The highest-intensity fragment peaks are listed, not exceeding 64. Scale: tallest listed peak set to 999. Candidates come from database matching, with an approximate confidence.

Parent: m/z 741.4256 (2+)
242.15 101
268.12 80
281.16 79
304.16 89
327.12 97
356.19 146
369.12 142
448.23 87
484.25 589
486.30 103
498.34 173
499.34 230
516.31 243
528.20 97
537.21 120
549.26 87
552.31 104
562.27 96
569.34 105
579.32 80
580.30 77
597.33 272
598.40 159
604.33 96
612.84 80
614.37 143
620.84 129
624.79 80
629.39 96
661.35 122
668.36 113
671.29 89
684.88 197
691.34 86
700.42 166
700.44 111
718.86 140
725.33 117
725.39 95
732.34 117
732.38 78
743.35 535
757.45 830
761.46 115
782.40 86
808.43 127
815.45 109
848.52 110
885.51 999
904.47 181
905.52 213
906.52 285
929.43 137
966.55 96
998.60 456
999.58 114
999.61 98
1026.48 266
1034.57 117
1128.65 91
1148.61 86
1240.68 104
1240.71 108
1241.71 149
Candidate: LQNQLQGAIVIER - very high
Intensity explained: 47%; Species: Homo sapiens; Precursor neutral mass: 1480.837 Da; Residues whose order the peaks leave open: V10-I11, E12-R13
Annotation: 885.51 is y8 | 757.45 is y7 | 484.25 is b4 | 998.60 is y9 | 597.33 is b5 | 516.31 is y4 | 684.88 is y12^2+ | 1241.71 is y11 iso1 | 356.19 is b3 | 620.84 is y11^2+ | 700.44 is y6 | 1240.71 is y11 | 569.34 is a5 | 242.15 is b2 | 629.39 is y5 | 966.55 is b9 | 725.39 is b6 | 304.16 is y2 | 782.40 is b7 | 579.32 is b5-H2O | 580.30 is b5-NH3

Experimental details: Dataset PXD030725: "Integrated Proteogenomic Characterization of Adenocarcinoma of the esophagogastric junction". The sample was taken from Homo sapiens. Sample details: material: esophagogastric junction tissue. Proteolysis was carried out with trypsin. Instrument | autoflex.